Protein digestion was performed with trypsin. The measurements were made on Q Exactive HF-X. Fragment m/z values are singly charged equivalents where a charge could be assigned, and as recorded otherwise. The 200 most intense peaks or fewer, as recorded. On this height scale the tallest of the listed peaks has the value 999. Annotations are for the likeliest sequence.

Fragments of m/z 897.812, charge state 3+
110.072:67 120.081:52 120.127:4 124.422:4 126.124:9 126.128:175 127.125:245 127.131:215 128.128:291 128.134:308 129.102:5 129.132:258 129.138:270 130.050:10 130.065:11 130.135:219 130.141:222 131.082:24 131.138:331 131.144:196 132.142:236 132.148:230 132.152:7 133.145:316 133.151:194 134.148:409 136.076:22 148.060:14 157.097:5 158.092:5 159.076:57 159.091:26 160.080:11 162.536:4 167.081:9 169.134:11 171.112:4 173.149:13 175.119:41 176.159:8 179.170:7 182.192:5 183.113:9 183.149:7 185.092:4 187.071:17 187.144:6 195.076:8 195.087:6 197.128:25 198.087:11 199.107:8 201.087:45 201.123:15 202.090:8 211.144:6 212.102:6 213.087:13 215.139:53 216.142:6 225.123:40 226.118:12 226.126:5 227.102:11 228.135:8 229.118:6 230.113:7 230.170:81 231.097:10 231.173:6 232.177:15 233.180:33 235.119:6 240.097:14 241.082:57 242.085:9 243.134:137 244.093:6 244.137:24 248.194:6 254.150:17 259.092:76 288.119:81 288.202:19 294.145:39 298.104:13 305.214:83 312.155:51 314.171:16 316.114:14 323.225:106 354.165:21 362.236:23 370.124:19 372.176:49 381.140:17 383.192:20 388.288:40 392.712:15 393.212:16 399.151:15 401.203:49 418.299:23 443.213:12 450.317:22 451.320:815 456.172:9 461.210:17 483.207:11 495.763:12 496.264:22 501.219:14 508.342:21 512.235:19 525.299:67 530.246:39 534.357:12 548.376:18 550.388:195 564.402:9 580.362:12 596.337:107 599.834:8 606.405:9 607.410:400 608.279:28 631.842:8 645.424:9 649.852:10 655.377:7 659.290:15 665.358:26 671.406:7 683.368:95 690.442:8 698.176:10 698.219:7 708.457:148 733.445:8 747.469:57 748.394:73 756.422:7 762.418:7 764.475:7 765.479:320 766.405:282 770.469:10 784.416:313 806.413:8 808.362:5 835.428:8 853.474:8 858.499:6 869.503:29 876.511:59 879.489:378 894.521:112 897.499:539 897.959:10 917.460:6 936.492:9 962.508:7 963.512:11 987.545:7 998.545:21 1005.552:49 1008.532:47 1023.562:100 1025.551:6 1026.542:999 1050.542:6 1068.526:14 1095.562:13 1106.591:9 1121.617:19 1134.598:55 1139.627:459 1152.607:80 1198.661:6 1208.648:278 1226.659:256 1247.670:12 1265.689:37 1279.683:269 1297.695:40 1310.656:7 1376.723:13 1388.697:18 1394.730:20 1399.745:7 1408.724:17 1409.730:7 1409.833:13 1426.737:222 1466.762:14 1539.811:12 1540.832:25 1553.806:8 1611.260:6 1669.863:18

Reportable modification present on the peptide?
Affirmative: a TMTpro tag on the N-terminus and a TMTpro tag on K20.

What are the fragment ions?
y1 +K[TMTpro] = 451.32, y2 +V = 550.39, y3 +G = 607.41, y4 +T = 708.46, y5 +G = 765.48, y6 +E = 894.52, y7 +E = 1023.56, y8 +E = 1152.61, y9 +L = 1265.69, y10 +E = 1394.73, b1 +[TMTpro]-G = 362.24, b2 +Y = 525.30, b3 +A = 596.34, b4 +S = 683.37, b5 +T = 784.42, b7 +IE = 1026.54, b8 +L = 1139.63, b9 +S = 1226.66, b10 +A = 1297.70, b11 +E = 1426.74, b12 +L = 1539.81, y4-H2O = 690.44, y5-H2O = 747.47, y6-H2O = 876.51, y7-H2O = 1005.55, y8-H2O = 1134.60, y9-H2O = 1247.67, y10-H2O = 1376.72, b4-H2O = 665.36, b5-H2O = 766.41, b6-H2O = 879.49, b7-H2O = 1008.53, b8-H2O = 1121.62, b9-H2O = 1208.65, b10-H2O = 1279.68, b11-H2O = 1408.72, a4 = 655.38, a5 = 756.42, a7 = 998.55, a9 = 1198.66, internal-GV-CO = 129.10, internal-AS-CO = 131.08, internal-GV = 157.10, internal-AS = 159.08, internal-LS-H2O = 183.11, internal-EG = 187.07, internal-TI-CO = 187.14, internal-TI-H2O = 197.13, internal-AE = 201.09, internal-LS = 201.12, internal-TI = 215.14, internal-IE-H2O = 225.12, internal-EE-CO = 231.10, internal-EE-H2O = 241.08, internal-IE = 243.13, internal-EE = 259.09, internal-SAE = 288.12, internal-EEG-H2O = 298.10, internal-AEL = 314.17, internal-EEG = 316.11, internal-ELE-H2O = 354.17, internal-ELE = 372.18, internal-ELSA = 401.20, internal-AELE = 443.21, internal-ELEE = 501.22, imm. Y = 136.08, intact tag = 305.21, tag reporter = 126.12, tag reporter = 126.13, tag reporter = 127.13, tag reporter = 127.13, tag reporter = 128.13, tag reporter = 128.13, tag reporter = 129.13, tag reporter = 129.14, tag reporter = 130.14, tag reporter = 130.14, tag reporter = 131.14, tag reporter = 131.14, tag reporter = 132.14, tag reporter = 132.15, tag reporter = 132.15, tag reporter = 133.15, tag reporter = 133.15, tag reporter = 134.15, internal-AS iso1 = 160.08, internal-AE iso1 = 202.09, internal-TI iso1 = 216.14, internal-IE-H2O iso1 = 226.13, internal-EE-H2O iso1 = 242.09, internal-IE iso1 = 244.14, b11-H2O iso1 = 1409.73

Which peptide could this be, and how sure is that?
[TMTpro]-GYASTIELSAELEEEGTGVK[TMTpro], 99%

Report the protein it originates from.
Alpha-2-macroglobulin-like protein 1 (LOC103063139, A0A9F5J6T7), residues 319 to 338.

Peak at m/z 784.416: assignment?
At m/z 784.416: b5, corresponding to the first 5 residues (GYAST), charge 1+.

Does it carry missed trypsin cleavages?
Missed cleavages: none.